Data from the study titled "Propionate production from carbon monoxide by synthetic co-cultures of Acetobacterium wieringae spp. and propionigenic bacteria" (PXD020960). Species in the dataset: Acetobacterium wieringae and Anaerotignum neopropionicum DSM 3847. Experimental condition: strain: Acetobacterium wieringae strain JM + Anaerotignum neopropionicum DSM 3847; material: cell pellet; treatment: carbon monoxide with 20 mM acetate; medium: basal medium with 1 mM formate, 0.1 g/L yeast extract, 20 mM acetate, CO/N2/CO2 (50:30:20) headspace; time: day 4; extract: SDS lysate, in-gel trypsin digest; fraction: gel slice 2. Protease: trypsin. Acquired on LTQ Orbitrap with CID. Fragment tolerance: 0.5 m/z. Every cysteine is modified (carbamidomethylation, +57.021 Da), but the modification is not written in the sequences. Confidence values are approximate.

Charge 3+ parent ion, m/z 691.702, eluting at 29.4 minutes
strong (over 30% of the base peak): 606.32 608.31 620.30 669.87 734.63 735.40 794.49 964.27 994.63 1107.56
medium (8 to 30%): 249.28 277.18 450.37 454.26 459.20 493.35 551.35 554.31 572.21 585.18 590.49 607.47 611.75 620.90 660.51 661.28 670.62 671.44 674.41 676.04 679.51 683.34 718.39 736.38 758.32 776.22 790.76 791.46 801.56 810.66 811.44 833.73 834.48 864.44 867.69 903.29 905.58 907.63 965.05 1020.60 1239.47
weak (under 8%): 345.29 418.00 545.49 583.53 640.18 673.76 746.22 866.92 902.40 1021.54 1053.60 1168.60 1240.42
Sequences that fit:
- GVIAIEDNKLDAVELM(+15.99)QAK [0.99]
Mods: oxidation on M16
Intensity explained: 56%
Bond coverage: 12 of 18
Precursor neutral mass: 2072.084 Da
Assignments: 493.35 = y4, 606.32 = y5, 735.40 = y6, 834.48 = y7, 418.00 = y7^2+, 905.58 = y8, 1020.60 = y9, 746.22 = y13^2+, 810.66 = y14^2+, 866.92 = y15^2+, 902.40 = y16^2+, 454.26 = b5, 583.53 = b6, 1053.60 = b10, 1168.60 = b11, 585.18 = b11^2+, 620.30 = b12^2+, 669.87 = b13^2+, 734.63 = b14^2+, 864.44 = b16^2+, 964.27 = b18^2+, 718.39 = y6-NH3, 679.51 = y12-H2O^2+, 801.56 = y14-H2O^2+, 794.49 = b8-H2O, 607.47 = y5 M+1, 736.38 = y6 M+1, 1021.54 = y9 M+1